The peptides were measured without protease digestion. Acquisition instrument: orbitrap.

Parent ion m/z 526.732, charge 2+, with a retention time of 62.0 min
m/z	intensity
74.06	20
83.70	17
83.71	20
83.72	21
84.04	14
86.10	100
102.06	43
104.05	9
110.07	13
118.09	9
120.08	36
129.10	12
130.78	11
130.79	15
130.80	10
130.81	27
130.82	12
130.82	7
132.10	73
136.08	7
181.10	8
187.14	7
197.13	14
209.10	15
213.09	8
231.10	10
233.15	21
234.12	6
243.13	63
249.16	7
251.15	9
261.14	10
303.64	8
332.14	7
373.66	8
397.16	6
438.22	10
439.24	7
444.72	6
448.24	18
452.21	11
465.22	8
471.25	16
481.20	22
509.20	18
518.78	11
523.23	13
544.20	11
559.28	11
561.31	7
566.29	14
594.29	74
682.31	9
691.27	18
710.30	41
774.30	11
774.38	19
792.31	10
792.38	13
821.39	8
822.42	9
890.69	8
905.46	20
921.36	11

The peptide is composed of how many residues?
It contains 9 residues.

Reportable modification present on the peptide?
Yes - oxidation on M5.

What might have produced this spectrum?
1. AHMGM[+15.9949]FTEL [0.85]
2. AHM[+15.9949]GMFTEL [0.10]

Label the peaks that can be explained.
132.10,y1 +L
261.14,y2 +E
209.10,b2 +AH
397.16,b4 +MG
544.20,b5 +M[+15.9949]
691.27,b6 +F
792.31,b7 +T
921.36,b8 +E
243.13,y2-H2O
774.30,b7-H2O
74.06,immonium T
84.04,immonium E-H2O
86.10,immonium L/I
102.06,immonium E
104.05,immonium M
110.07,immonium H
120.08,immonium F

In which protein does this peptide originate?
Clathrin heavy chain 2 (CLTCL1, P53675), residues 1312 to 1320 (shared; other genes: 1).

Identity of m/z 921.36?
At m/z 921.36: b8, corresponding to the first 8 residues (AHMGMFTE), charge 1+.

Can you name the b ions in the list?
b2, b4, b5, b6, b7 and b8.